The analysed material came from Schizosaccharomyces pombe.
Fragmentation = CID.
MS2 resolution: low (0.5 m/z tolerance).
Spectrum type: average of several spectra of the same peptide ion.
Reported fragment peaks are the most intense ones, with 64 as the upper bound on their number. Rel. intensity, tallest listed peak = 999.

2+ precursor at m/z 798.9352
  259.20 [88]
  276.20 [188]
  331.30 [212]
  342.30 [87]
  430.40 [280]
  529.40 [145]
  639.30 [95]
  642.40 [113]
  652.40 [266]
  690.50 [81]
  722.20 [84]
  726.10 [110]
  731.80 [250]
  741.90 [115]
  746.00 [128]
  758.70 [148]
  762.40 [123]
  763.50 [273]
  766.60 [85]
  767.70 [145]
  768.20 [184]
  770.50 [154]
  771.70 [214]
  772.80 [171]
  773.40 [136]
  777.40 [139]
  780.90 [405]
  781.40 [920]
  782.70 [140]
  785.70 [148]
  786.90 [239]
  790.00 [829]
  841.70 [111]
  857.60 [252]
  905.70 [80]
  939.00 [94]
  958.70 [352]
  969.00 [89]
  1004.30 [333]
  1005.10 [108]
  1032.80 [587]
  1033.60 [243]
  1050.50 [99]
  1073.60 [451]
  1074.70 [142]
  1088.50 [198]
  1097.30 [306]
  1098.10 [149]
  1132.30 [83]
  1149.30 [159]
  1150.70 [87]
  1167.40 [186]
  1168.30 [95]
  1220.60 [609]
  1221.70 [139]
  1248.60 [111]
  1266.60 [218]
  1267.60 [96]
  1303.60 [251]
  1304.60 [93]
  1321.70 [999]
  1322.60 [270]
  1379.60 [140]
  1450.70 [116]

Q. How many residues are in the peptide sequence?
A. Number of residues: 14.

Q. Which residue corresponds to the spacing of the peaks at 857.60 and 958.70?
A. The gap is 101.10, which matches threonine (T), residue mass 101.05.

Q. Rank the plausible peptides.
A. FQTFDTSQLVVLAK
Posterior probability: 0.99

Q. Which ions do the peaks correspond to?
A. 259.20: b2-NH3, 276.20: b2, 331.30: y3, 430.40: y4, 529.40: y5, 639.30: b5, 642.40: y6, 722.20: b6-H2O, 770.50: y7, 790.00: parent-H2O++, 857.60: y8, 958.70: y9, 1050.50: b9-H2O, 1073.60: y10, 1074.70: y10 M+1, 1150.70: b10-NH3, 1167.40: b10, 1168.30: b10 M+1, 1220.60: y11, 1221.70: y11 M+1, 1248.60: b11-H2O, 1266.60: b11, 1267.60: b11 M+1, 1321.70: y12, 1322.60: y12 M+1, 1379.60: b12, 1450.70: b13

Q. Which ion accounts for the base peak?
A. m/z 1321.70 is assigned as y12, that is, the last 12 residues (TFDTSQLVVLAK), charge 1+.

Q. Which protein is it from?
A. TPR repeat-containing protein C19B12.01 (SPAC19B12.01, O36033), residues 226 to 239.

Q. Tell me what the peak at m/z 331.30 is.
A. Ion: y3. m/z: 331.30. Corresponds to the last 3 residues (LAK), charge 1+.

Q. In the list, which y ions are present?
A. y3, y4, y5, y6, y7, y8, y9, y10, y11 and y12.